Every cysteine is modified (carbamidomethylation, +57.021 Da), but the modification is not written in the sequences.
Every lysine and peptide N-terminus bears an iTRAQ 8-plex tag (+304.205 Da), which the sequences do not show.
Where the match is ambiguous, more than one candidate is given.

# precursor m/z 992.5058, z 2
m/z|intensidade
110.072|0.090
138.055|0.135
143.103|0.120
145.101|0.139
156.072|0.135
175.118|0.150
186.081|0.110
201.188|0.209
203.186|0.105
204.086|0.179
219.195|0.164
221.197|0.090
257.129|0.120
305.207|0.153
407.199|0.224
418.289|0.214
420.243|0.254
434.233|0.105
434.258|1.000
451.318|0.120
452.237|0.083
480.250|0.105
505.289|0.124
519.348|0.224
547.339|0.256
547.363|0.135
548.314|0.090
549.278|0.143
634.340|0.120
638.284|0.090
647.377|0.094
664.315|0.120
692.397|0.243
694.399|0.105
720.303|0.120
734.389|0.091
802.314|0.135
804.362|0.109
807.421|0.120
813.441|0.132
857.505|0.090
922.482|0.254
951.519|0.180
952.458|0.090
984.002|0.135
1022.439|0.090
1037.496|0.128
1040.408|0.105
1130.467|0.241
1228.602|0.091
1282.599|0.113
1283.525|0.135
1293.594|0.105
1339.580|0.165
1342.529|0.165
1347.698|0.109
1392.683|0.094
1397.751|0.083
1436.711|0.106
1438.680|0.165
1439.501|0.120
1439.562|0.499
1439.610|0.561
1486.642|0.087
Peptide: DENATLDGGDVLFTGR (90%)
Modified residues: only the fixed ones
Calculated monoisotopic mass: 1982.9852 Da
Precursor mass error: +6.0 ppm
Intensity explained: 13%
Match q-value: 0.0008
From protein: Dimethylargininase (DDAH1, A0ABI7YPM5)
Organism: Felis catus
Neutral mass: 1982.997 Da
Stretches of unproven order: N3-G9, V11-L12, F13-G15
Explained peaks: {"b1": 420.24, "y6": 692.40, "whole tag": 305.21, "y1": 175.12, "b2": 549.28, "precursor-17^2": 984.00, "y7": 807.42, "y4": 480.25, "y9-18^2": 452.24}

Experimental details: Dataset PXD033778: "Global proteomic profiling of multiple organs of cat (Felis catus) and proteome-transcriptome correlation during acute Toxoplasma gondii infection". Source organism: Felis catus. Recorded for this sample: time: 7 days post-infection. Cleavage enzyme: trypsin. The measurements were made on TripleTOF 5600.